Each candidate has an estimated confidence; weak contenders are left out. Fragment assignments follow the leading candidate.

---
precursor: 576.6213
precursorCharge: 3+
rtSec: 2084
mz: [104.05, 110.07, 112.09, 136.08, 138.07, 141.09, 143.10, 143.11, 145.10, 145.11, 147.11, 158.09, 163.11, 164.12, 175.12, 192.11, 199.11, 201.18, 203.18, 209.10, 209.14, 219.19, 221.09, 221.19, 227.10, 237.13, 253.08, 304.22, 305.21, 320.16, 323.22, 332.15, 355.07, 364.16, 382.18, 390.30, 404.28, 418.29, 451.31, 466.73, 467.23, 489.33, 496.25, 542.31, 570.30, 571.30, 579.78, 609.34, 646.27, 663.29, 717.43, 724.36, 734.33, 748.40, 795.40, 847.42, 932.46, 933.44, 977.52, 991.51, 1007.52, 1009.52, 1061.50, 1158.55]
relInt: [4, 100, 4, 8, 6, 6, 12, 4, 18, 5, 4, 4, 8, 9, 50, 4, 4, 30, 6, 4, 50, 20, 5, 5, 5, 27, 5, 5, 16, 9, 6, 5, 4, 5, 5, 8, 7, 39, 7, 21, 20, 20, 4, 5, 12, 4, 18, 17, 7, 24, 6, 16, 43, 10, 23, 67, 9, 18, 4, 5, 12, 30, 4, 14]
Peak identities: 175.12: y(1) +R, 609.34: y(5), 724.36: y(6) +D, 795.40: y(7) +A, 932.46: y(8) +H, 466.73: y(8)²⁺, 1061.50: y(9) +E, 1158.55: y(10) +P, 579.78: y(10)²⁺, 237.13: b(2) +HV, 570.30: b(5) +YGI, 467.23: b(8)²⁺ +PEH, 158.09: y(1)-NH3, 382.18: b(3)-H2O, 209.14: a(2), 542.31: a(5), 199.11: internal-PE-CO, 209.10: internal-HA, 221.09: internal-YG, 227.10: internal-PE, 320.16: internal-VYG, 364.16: internal-PEH, 110.07: H immonium, 112.09: R-NH3 immonium, 136.08: Y immonium
Sequences that fit:
* HVYGIPEHADSFSLR (confidence 0.99)
PTMs: none
Calculated mass: 1726.8427 Da
Error: -0.4 ppm
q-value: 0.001
From protein: Glucosidase II subunit alpha (C7M84_001073, A0A3R7PRD0)
Taxon: Penaeus vannamei
Precursor neutral mass: 1726.842 Da
Residues the ladder does not order: H1-V2, Y3-I5, S11-L14

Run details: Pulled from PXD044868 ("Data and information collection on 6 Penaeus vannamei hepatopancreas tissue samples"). The sample material stems from Penaeus vannamei. Conditions of this sample: material: hepatopancreas; treatment: white spot syndrome virus infection; time: 12 h post infection. Protease: trypsin. The instrument was Q Exactive HF.